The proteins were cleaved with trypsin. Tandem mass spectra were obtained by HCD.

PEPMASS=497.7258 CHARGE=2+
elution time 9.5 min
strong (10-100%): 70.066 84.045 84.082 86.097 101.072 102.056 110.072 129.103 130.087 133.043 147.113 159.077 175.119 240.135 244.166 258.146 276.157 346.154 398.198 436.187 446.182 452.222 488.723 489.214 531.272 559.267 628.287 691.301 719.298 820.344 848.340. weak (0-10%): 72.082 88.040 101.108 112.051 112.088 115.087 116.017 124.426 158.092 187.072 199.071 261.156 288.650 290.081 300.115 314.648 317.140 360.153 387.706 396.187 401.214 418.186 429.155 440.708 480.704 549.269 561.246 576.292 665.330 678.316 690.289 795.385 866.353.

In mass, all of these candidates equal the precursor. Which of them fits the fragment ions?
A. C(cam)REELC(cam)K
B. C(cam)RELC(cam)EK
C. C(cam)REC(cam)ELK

Best fit: B
Number of matched b and y ions: 6 for A, 11 for B and 6 for C.

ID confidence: 99%
Labelled peaks: 84.045 (imm E-H2O) | 84.082 (imm K-NH3) | 86.097 (imm L/I) | 101.108 (imm K) | 102.056 (imm E) | 112.088 (imm R-NH3) | 129.103 (y1-H2O) | 130.087 (y1-NH3) | 133.043 (a1) | 147.113 (y1) | 258.146 (y2-H2O) | 276.157 (y2) | 290.081 (int(C(cam)E)) | 300.115 (b2-NH3) | 317.140 (b2) | 360.153 (b5++) | 418.186 (a3) | 429.155 (b3-NH3) | 436.187 (y3) | 446.182 (b3) | 488.723 (precursor-H2O++) | 489.214 (precursor-NH3++) | 531.272 (a4) | 549.269 (y4) | 559.267 (b4) | 678.316 (y5) | 691.301 (a5) | 719.298 (b5) | 820.344 (a6) | 848.340 (b6)